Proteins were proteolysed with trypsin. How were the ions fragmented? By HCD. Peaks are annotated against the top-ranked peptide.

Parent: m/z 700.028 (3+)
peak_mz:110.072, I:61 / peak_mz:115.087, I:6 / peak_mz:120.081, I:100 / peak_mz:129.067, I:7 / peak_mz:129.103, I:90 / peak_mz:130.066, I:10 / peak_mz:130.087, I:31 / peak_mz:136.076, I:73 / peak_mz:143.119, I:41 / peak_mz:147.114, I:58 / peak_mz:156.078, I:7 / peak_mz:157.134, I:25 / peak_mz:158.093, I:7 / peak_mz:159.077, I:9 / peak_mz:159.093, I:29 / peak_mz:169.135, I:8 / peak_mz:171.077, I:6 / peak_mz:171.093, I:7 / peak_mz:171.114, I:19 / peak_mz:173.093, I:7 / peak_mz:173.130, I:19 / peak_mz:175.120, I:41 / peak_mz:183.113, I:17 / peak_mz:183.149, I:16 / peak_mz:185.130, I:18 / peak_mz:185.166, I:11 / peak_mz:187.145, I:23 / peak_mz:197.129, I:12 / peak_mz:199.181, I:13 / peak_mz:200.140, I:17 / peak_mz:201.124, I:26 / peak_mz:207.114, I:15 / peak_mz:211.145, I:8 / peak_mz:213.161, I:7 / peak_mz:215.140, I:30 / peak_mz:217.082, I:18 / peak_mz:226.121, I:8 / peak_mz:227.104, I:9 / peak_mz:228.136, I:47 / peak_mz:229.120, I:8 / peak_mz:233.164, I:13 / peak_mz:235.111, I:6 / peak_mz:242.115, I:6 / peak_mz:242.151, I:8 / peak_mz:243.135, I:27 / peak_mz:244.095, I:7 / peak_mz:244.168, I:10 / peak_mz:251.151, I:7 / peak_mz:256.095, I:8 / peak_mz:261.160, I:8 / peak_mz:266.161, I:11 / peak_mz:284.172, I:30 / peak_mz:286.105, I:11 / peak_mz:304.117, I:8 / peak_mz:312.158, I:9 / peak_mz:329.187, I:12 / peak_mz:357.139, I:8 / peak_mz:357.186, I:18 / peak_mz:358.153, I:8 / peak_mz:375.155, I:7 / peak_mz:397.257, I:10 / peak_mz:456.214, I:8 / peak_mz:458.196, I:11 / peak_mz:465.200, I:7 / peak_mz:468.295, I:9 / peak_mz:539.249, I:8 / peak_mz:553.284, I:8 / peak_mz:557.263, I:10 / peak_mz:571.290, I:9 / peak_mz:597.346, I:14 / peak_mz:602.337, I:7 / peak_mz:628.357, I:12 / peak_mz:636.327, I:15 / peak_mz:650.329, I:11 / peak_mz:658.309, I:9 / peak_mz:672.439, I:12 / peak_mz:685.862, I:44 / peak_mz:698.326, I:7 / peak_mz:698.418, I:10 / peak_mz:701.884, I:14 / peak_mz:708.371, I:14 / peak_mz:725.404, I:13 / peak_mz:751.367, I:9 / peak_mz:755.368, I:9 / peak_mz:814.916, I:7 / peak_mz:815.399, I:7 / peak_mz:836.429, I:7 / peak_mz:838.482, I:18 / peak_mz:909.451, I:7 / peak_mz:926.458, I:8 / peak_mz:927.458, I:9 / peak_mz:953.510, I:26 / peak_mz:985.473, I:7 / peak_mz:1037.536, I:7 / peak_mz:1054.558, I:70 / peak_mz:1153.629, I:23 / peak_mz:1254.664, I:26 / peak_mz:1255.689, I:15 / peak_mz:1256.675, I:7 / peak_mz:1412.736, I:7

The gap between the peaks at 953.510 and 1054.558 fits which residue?
Delta = 101.048; match: threonine (T) (residue mass 101.048).

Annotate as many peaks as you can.
H immonium 110.072, y1-H2O 129.103, y1-NH3 130.087, y1 147.114, a3 200.140, b3 228.136, y2-H2O 266.161, y2 284.172, internal TDS-H2O 286.105, internal TDS 304.117, internal TDSA 375.155, y3 397.257, y4 468.295, y6-NH3 708.371, y6 725.404, b8-H2O 755.368, y15²⁺ 814.916, y7 838.482, y8 953.510, y9-NH3 1037.536, y9 1054.558, y10 1153.629, y11 1254.664, y13 1412.736

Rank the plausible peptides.
GGLELTDSATVTDLQEAIHK (confident, 99%)

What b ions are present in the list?
b3.

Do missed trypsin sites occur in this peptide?
It has none.

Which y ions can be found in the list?
y1, y2, y3, y4, y6, y7, y8, y9, y10, y11, y13 and y15.